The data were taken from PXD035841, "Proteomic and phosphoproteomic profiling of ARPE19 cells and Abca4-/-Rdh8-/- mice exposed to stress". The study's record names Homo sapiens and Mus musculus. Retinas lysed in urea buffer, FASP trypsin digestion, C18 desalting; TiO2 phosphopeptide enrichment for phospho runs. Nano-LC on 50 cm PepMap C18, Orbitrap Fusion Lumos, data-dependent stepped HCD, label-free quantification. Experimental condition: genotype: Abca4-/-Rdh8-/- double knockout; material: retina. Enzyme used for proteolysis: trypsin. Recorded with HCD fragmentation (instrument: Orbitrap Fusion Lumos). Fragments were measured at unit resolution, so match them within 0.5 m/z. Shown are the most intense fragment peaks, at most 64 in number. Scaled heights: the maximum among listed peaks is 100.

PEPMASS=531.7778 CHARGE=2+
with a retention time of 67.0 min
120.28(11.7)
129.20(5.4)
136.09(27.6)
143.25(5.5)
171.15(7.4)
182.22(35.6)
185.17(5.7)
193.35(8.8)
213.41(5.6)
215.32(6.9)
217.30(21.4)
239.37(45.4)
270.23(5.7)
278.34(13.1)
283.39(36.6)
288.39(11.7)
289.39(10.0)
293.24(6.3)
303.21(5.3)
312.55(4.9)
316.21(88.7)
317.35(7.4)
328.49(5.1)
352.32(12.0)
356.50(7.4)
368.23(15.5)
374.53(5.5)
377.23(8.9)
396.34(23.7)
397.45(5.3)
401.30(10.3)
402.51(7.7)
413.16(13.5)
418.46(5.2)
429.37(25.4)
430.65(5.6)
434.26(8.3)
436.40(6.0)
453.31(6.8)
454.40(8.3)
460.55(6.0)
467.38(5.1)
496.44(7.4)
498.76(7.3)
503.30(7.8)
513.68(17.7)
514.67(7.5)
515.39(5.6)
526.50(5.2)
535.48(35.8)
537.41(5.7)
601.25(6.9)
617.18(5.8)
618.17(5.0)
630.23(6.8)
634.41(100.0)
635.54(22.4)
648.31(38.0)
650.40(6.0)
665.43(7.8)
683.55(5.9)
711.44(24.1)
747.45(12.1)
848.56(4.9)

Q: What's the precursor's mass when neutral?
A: The expression (m/z − 1.00728) × 2 evaluates to 1061.541 Da.

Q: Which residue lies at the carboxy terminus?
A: Y, that is, tyrosine.

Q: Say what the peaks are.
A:
| m/z | ion |
|---|---|
| 182.22 | y1 +Y |
| 239.37 | y2 +G |
| 352.32 | y3 +L |
| 537.41 | y5 +GQ |
| 634.41 | y6 +P |
| 747.45 | y7 +L |
| 217.30 | b2 +TD |
| 316.21 | b3 +V |
| 429.37 | b4 +L |
| 526.50 | b5 +P |
| 711.44 | b7 +GQ |
| 288.39 | a3 |
| 401.30 | a4 |
| 136.09 | Imm-Y |
| 635.54 | y6 M+1 |

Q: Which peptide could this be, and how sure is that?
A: TDVLPGQLGY, confident